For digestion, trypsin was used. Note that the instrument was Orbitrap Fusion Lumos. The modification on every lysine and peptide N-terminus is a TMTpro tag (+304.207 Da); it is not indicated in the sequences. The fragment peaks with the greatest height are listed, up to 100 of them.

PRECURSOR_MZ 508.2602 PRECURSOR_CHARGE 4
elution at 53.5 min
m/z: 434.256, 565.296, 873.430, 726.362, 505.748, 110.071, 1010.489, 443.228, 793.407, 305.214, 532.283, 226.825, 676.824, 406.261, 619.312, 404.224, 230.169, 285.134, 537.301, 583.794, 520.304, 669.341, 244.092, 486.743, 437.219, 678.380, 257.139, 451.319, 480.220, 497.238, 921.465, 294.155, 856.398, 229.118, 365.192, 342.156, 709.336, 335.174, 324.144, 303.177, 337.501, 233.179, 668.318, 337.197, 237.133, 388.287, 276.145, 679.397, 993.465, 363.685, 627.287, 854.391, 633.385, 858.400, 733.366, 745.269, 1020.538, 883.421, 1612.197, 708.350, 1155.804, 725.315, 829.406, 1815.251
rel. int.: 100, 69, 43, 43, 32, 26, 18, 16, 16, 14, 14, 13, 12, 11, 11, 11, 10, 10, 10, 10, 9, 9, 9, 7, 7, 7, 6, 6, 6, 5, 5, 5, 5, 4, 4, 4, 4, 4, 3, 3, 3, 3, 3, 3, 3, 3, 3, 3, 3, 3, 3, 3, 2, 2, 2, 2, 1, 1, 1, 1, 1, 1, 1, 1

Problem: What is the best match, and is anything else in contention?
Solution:
* EMLDAGVHFGHQTQR, 0.99

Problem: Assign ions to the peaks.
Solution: 303.177 y2 | 404.224 y3 | 532.283 y4 | 669.341 y5 | 335.174 y5(2+) | 726.362 y6 | 363.685 y6(2+) | 873.430 y7 | 437.219 y7(2+) | 1010.489 y8 | 505.748 y8(2+) | 337.501 y8(3+) | 583.794 y10(2+) | 619.312 y11(2+) | 676.824 y12(2+) | 733.366 y13(2+) | 434.256 b1 | 565.296 b2 | 678.380 b3 | 793.407 b4 | 921.465 b6 | 1020.538 b7 | 708.350 y6-H2O | 709.336 y6-NH3 | 856.398 y7-NH3 | 993.465 y8-NH3 | 497.238 y8-NH3(2+) | 668.318 y12-NH3(2+) | 406.261 a1 | 537.301 a2 | 229.118 internal LD | 237.133 internal VH | 244.092 internal DAG | 257.139 internal HF-CO | 285.134 internal HF | 294.155 internal GVH | 342.156 internal HFG | 365.192 internal AGVH | 110.071 imm H | 305.214 intact tag

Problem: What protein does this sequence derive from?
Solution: Small ribosomal subunit protein uS2 (rpsB, Q6MGY6), residues 8 to 22.

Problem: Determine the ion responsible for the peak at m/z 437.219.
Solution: The ion observed at m/z 437.219 is y7(2+). It represents the last 7 residues (FGHQTQR), charge 2+.

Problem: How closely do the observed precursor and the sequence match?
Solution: Expected m/z 508.2604; deviation -0.4 ppm.

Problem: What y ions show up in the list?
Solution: y2, y3, y4, y5, y6, y7, y8, y10, y11, y12 and y13.